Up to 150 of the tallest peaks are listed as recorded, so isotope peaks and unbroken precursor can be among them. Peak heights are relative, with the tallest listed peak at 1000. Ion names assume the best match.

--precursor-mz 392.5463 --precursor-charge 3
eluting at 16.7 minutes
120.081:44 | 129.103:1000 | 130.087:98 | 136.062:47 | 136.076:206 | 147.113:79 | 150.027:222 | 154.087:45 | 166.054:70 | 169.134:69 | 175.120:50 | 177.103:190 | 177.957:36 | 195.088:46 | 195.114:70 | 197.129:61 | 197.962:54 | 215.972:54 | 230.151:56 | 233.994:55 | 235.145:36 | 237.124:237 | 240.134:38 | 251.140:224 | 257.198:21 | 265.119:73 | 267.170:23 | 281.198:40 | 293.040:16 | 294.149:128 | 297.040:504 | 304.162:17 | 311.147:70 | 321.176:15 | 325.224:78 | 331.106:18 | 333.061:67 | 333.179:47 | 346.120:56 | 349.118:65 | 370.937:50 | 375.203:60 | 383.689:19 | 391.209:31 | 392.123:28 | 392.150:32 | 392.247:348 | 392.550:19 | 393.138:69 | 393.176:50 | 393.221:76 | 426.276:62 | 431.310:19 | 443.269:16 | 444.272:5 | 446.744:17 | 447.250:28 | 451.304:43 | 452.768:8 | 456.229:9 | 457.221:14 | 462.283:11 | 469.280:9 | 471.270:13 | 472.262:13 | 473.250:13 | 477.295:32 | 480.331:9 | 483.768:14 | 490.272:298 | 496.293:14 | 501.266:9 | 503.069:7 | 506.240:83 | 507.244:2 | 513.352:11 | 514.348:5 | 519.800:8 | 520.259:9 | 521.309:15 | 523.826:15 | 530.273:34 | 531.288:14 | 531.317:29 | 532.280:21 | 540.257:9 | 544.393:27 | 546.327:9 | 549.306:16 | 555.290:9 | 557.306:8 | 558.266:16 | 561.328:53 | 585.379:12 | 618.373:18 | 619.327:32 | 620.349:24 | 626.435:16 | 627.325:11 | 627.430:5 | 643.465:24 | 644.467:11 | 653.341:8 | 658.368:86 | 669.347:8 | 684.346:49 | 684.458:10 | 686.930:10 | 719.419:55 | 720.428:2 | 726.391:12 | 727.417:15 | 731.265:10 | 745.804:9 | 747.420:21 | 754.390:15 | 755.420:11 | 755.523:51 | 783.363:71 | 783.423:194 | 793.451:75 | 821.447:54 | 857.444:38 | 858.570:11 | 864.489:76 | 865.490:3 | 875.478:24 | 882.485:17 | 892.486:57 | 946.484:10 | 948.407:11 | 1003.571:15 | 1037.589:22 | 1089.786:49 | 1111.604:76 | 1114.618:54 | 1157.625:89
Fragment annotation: 166.05: y1 +M(ox) | 294.15: y2 +K | 490.27: y4 +PV | 627.33: y5 +H | 684.35: y6 +G | 946.48: y8 +YV | 230.15: b2 +KT | 549.31: b5 +YVG | 783.42: b7 +HP | 882.49: b8 +V | 426.28: y4-CH4SO | 472.26: y4-H2O | 473.25: y4-NH3 | 237.12: y4-NH3^2 | 620.35: y6-CH4SO | 719.42: y7-CH4SO | 375.20: b3-H2O | 531.29: b5-H2O | 532.28: b5-NH3 | 521.31: a5 | 755.42: a7 | 392.55: parent^3 | 325.22: int PVK | 391.21: int VGHP | 457.22: int YVGH | 462.28: int HPVK | 136.08: Imm-Y | 720.43: y7-CH4SO 13C
Sequence: KTYVGHPVKM(ox), very high
Mods: oxidation on M10
Formula: C53H86N14O14S
Calculated monoisotopic mass: 1174.6169 Da
Error: +0.2 ppm
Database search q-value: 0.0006
From protein: Protocadherin Fat 1 (FAT1, Q14517)
Protein positions: 50-59
Stretches of unproven order: K1-T2, Y3-V4

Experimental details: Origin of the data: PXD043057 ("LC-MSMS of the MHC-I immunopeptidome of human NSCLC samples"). Taxon: Homo sapiens. Sample conditions: material: lung tumor tissue; clinical group: non-small cell lung carcinoma; extract: MHC class I immunoprecipitation (W6/32), eluted peptides. No digest: the peptides were measured without adding a protease. The instrument in this experiment was orbitrap.